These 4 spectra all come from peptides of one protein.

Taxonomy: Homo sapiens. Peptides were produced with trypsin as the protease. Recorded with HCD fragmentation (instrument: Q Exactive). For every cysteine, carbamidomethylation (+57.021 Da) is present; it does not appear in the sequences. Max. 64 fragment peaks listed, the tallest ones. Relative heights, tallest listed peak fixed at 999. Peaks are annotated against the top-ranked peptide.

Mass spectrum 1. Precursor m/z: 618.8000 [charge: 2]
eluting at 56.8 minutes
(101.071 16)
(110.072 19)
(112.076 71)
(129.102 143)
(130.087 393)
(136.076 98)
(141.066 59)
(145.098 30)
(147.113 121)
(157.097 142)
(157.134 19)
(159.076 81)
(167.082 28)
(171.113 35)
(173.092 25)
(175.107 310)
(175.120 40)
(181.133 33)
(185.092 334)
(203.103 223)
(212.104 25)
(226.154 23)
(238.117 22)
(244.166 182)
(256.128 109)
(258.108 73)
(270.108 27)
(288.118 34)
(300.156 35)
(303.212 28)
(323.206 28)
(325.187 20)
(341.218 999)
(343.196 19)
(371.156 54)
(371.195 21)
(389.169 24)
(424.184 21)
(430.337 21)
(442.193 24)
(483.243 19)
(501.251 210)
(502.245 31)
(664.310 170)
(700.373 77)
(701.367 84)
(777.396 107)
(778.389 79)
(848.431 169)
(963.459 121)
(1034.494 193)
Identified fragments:
147.113,y1
244.166,y2
341.218,y3
501.251,y4
664.310,y5
777.396,y6
848.431,y7
963.459,y8
1034.494,y9
203.103,b2
389.169,b4
129.102,y1-H2O
130.087,y1-NH3
226.154,y2-H2O
323.206,y3-H2O
185.092,b2-H2O
256.128,b3-H2O
371.156,b4-H2O
442.193,b5-H2O
175.107,a2
145.098,internal TA-CO
173.092,internal TA
258.108,internal AN[Deamidated]A
270.108,internal TAN[Deamidated]-H2O
288.118,internal TAN[Deamidated]
300.156,internal N[Deamidated]AI
371.195,internal AN[Deamidated]AI
136.076,imm Y
Leading candidate: TTAN[Deamidated]AIYCPPK
Probability correct: 99%

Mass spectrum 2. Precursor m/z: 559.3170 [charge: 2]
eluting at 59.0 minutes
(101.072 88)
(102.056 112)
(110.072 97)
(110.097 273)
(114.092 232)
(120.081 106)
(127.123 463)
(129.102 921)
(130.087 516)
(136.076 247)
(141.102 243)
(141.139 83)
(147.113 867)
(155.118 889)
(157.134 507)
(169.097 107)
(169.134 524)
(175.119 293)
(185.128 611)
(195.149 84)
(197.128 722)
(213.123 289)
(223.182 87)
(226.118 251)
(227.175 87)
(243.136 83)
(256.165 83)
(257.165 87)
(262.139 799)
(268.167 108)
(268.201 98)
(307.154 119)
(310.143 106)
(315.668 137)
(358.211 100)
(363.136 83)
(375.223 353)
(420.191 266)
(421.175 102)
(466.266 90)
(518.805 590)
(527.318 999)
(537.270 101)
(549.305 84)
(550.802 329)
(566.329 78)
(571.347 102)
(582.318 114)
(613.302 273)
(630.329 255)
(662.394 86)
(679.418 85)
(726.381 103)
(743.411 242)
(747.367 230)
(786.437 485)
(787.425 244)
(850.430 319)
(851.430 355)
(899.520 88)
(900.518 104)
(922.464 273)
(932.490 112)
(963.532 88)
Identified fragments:
147.113,y1
262.139,y2
375.223,y3
850.430,y7
155.118,b1
268.201,b2
630.329,b5
315.668,b5++
743.411,b6
129.102,y1-H2O
130.087,y1-NH3
571.347,y5-CH4SO
786.437,y7-CH4SO
899.520,y8-CH4SO
466.266,b4-NH3
566.329,b5-CH4SO
613.302,b5-NH3
307.154,b5-NH3++
679.418,b6-CH4SO
726.381,b6-NH3
127.123,a1
527.318,parent-CH4SO++
550.802,parent-NH3++
363.136,internal SQM[Oxidation]
101.072,imm Q
Leading candidate: [Delta:H(2)C(2)]-KLSQM[Oxidation]ILDK
Probability correct: 85%

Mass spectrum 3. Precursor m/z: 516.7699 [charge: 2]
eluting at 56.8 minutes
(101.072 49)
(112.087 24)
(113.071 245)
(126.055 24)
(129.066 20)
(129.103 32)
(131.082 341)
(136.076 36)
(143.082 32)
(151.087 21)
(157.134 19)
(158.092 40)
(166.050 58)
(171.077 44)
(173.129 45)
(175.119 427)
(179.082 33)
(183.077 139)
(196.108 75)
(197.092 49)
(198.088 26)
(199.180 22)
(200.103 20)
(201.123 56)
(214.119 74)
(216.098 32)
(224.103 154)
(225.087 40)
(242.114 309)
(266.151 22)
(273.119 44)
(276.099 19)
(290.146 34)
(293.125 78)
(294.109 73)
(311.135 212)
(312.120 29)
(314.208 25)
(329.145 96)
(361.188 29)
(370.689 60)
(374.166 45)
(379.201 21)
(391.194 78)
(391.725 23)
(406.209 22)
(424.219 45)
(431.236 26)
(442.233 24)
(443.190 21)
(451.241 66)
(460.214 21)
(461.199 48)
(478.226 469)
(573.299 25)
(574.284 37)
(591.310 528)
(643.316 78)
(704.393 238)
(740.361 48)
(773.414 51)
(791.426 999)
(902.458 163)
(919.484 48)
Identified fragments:
175.119,y1
290.146,y2
391.194,y3
478.226,y4
591.310,y5
704.393,y6
791.426,y7
919.484,y8
242.114,b2
329.145,b3
442.233,b4
158.092,y1-NH3
273.119,y2-NH3
374.166,y3-NH3
460.214,y4-H2O
461.199,y4-NH3
573.299,y5-H2O
574.284,y5-NH3
773.414,y7-H2O
902.458,y8-NH3
451.241,y8-H2O++
224.103,b2-H2O
225.087,b2-NH3
311.135,b3-H2O
312.120,b3-NH3
424.219,b4-H2O
214.119,a2
173.129,internal SL-CO
198.088,internal QS-H2O
201.123,internal SL
216.098,internal QS
314.208,internal SLL
101.072,imm Q
112.087,imm R-NH3
Leading candidate: [Acetyl]-AQSLLSTDR
Probability correct: 85%

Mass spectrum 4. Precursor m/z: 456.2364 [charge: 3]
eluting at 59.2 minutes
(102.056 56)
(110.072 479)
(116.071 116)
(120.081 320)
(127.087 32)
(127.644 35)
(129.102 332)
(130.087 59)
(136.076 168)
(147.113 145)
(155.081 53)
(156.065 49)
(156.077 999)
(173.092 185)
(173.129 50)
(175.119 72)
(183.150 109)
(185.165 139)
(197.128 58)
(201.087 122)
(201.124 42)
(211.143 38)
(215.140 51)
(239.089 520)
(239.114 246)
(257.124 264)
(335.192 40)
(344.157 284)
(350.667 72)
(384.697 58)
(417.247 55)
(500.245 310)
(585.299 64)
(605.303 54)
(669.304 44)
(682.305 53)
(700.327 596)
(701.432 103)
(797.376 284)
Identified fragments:
156.077,y1
257.124,y2
344.157,y3
201.087,b2
585.299,b5
700.327,b6
350.667,b6++
797.376,b7
239.114,y2-H2O
173.092,a2
173.129,internal IS-CO
183.150,internal PI-CO
201.124,internal IS
211.143,internal PI
500.245,internal LRDD
102.056,imm E
110.072,imm H
Leading candidate: AELRDDPIISTH
Probability correct: 99%

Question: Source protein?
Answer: 26S proteasome non-ATPase regulatory subunit 11 (PSMD11, O00231).

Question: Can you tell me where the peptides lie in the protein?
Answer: AQSLLSTDR (12-20), TTANAIYCPPK (195-205), AELRDDPIISTH (311-322), KLSQMILDK (364-372).

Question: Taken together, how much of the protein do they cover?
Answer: 41 of its 422 residues (10%).